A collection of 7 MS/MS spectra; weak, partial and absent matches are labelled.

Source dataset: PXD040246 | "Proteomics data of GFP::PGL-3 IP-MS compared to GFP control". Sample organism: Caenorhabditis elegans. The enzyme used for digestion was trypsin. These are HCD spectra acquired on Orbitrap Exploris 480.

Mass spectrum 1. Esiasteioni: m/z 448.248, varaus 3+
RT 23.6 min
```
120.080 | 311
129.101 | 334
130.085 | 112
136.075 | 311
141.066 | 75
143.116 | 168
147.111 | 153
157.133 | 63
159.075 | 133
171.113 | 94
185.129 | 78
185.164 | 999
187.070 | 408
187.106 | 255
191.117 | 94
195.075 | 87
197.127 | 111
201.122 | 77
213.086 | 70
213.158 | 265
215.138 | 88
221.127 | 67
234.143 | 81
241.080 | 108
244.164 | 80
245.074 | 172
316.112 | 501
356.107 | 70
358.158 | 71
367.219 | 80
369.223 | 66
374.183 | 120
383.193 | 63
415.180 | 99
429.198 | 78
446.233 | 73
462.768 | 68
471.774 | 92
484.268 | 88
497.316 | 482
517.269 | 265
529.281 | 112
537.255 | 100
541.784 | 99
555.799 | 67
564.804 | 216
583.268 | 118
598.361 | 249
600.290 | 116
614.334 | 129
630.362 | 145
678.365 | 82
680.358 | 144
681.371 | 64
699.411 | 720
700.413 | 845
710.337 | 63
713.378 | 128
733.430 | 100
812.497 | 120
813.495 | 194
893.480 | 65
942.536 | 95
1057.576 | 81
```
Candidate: KELDNIIANQGK (confidence 0.90)
PTMs: none
Bond coverage: 5 of 11
Organism: Caenorhabditis elegans
Order not shown by the fragments: K1-N5, N9-G11
Ions assigned:
y1	147.11
y4	446.23
y5	517.27
y6	630.36
b5	600.29
b6	713.38
y1-H2O	129.10
y1-NH3	130.09
y2-NH3	187.11
b5-NH3	583.27

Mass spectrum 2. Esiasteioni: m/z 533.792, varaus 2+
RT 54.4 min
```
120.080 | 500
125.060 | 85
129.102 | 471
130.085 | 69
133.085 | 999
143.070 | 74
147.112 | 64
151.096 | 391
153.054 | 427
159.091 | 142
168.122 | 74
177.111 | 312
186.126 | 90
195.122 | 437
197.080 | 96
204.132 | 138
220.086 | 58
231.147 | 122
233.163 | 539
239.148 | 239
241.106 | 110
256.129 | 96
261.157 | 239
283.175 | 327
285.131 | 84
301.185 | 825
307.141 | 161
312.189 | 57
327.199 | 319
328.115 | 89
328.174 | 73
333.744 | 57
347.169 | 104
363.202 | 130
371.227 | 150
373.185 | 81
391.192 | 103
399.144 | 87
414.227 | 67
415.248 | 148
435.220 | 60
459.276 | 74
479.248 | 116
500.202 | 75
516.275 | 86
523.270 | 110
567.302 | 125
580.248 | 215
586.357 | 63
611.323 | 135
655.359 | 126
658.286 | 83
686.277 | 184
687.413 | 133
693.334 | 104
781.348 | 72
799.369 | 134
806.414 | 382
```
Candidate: FILLSWC[+57.0215]K (confidence 0.75)
Ions assigned:
y1	147.11
y2	307.14
y4	580.25
y5	693.33
y5 2+	347.17
y6	806.41
b2	261.16
y1-H2O	129.10
y1-NH3	130.09
a2	233.16
imm. F	120.08
imm. W	159.09

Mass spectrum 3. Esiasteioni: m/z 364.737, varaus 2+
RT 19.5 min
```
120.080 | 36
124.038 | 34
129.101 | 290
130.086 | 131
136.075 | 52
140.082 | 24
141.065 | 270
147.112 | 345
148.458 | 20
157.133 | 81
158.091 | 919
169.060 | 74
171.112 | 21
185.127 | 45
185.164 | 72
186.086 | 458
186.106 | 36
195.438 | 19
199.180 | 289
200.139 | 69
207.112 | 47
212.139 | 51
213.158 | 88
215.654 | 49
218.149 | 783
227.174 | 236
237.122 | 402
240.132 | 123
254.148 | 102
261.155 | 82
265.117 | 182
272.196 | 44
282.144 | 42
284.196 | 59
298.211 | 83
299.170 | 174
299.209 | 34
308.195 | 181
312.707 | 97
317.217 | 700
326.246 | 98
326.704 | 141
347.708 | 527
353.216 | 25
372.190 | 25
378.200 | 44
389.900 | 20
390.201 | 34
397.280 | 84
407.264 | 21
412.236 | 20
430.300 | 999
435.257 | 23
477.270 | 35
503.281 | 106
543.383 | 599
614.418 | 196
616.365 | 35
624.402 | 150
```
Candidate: NAIIVAK (confidence 0.95)
PTMs: none
Bond coverage: 6 of 6
Organism: Caenorhabditis elegans
Order not shown by the fragments: none
Ions assigned:
y1	147.11
y2	218.15
y3	317.22
y4	430.30
y4 2+	215.65
y5	543.38
y5 2+	272.20
y6	614.42
b2	186.09
b3	299.17
y1-H2O	129.10
y1-NH3	130.09
y2-H2O	200.14
y3-H2O	299.21
b2-NH3	169.06
b3-NH3	282.14
a2	158.09
int(AI-CO)	157.13
int(VA)	171.11
int(AI)	185.13
int(IV-CO)	185.16
int(II-CO)	199.18
int(IV)	213.16
int(II)	227.17
int(IVA)	284.20
int(AII)	298.21
int(AIIV)	397.28

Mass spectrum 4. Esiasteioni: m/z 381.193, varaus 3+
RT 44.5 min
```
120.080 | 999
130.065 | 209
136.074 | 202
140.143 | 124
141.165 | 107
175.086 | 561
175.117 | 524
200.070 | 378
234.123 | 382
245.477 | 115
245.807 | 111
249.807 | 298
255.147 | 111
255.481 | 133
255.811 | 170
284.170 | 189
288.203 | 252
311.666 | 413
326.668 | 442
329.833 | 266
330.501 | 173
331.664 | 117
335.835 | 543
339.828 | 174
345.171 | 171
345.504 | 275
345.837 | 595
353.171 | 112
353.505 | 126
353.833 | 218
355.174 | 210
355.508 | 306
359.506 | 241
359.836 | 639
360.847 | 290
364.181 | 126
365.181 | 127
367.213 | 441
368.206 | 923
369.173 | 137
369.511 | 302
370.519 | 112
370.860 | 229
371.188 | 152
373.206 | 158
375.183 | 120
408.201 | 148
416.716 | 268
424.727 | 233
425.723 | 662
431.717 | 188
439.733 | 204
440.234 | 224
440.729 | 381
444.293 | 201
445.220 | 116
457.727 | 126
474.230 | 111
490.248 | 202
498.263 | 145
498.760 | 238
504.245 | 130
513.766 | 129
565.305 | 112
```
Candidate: not identified

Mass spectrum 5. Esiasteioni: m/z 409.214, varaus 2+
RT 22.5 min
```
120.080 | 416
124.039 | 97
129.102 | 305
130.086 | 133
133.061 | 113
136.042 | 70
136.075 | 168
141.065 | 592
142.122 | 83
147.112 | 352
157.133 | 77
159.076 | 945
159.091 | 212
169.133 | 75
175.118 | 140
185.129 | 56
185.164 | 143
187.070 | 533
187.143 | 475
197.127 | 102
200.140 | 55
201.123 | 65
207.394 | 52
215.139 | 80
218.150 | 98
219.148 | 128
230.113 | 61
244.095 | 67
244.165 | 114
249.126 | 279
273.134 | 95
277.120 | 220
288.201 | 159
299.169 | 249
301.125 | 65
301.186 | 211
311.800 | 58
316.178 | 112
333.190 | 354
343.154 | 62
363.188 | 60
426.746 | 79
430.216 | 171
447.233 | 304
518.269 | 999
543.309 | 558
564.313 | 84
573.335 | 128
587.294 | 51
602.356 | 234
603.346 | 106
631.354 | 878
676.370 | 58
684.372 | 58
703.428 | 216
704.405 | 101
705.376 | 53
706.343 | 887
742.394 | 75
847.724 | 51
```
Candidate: GEIANWK (confidence 0.85)
PTMs: none
Bond coverage: 5 of 6
Organism: Caenorhabditis elegans
Order not shown by the fragments: G1-E2
Ions assigned:
y1	147.11
y2	333.19
y3	447.23
y4	518.27
y5	631.35
y5 2+	316.18
b2	187.07
y1-H2O	129.10
y1-NH3	130.09
a2	159.08
int(IAN)	299.17
imm. W	159.09

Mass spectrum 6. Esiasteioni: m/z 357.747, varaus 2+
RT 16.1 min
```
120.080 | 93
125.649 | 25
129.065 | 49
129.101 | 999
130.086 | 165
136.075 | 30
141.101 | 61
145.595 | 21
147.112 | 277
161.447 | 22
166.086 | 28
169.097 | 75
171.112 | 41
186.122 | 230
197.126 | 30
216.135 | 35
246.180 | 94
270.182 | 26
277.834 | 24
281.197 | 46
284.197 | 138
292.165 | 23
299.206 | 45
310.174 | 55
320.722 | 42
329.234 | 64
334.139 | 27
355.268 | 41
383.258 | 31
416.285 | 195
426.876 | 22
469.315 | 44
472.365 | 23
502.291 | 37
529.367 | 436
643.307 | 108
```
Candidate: GKLGLVK (confidence 0.80)
Ions assigned:
y1	147.11
y2	246.18
y4	416.29
y5	529.37
y6 2+	329.23
b2	186.12
b3	299.21
b5	469.32
y1-H2O	129.10
y1-NH3	130.09
y6-NH3 2+	320.72
b2-NH3	169.10
b3-H2O	281.20
int(LG)	171.11
int(GLV)	270.18
int(LGL)	284.20

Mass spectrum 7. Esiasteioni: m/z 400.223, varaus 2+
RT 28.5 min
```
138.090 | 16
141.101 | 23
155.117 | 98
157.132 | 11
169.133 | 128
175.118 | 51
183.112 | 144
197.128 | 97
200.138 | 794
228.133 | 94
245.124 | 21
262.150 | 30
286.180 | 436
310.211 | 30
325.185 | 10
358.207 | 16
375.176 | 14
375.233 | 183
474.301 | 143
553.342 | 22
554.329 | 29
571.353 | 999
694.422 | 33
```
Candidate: no confident match